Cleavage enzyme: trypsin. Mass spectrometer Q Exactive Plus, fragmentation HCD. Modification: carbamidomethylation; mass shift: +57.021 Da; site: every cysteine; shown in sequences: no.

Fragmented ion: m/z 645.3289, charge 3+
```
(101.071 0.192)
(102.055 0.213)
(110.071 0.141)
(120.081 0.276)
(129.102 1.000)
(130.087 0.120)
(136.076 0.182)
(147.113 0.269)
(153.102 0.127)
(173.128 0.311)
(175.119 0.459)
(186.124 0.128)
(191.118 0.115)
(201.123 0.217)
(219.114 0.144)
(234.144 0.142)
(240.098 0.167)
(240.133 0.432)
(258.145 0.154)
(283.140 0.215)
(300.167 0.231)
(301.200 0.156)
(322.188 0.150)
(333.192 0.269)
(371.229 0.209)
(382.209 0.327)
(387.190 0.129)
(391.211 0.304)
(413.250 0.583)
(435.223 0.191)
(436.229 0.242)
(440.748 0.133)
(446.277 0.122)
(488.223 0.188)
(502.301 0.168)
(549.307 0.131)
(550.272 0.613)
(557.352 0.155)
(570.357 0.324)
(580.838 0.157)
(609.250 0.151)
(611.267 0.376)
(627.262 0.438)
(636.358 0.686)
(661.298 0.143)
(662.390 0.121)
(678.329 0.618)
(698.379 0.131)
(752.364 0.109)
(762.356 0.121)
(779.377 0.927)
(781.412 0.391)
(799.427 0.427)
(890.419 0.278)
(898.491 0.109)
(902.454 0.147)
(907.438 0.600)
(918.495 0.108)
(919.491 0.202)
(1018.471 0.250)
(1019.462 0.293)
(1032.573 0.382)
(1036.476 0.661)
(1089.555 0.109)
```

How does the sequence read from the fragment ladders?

The precursor at m/z 645.3289 with charge 3+ has a neutral mass of 1932.965 Da.

y series, C-terminal residue first, counted from water plus a proton (19.018):
y1 175.119: +156.101 = R
y2 322.188: +147.069 = F
y3 436.229: +114.041 = N
y4 550.272: +114.043 = N
y5 678.329: +128.057 = Q
y6 779.377: +101.048 = T
y7 907.438: +128.061 = Q
y8 1036.476: +129.038 = E
Remaining mass between the last y ion and MH+: 897.50 = a gap, left open

The b ladder begins at 1.007 (a proton) and is read from the N-terminus:
b? 300.167: +299.160 = tentatively L/I + W, order unknown
b? 413.250: +113.083 = L/I
b? 698.379: +285.129 = tentatively E + R, or V + W, order unknown
b? 799.427: +101.048 = T
b? 898.491: +99.064 = V

What the steps support is {299.160}L{285.129}TVEQTQNNFR; they leave the rest open. Any L could be I.

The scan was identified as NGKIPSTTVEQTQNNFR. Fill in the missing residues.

299.160 = NGK (calculated 299.159)
285.129 = PST (calculated 285.132)
Whole peptide: calculated 1932.965 Da, measured 1932.965.

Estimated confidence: 99%
Ions assigned:
101.071  imm Q
102.055  imm E
120.081  imm F
173.128  internal-TV-28
175.119  y1
186.124  internal-GK
201.123  internal-TV
283.140  b3-17
300.167  b3
322.188  y2
391.211  b8-18(2+)
413.250  b4
436.229  y3
440.748  b9-18(2+)
550.272  y4
661.298  y5-17
678.329  y5
698.379  b7
752.364  y13-18(2+)
762.356  y6-17
779.377  y6
781.412  b8-18
799.427  b8
890.419  y7-17
898.491  b9
907.438  y7
1018.471  y8-18
1019.462  y8-17
1036.476  y8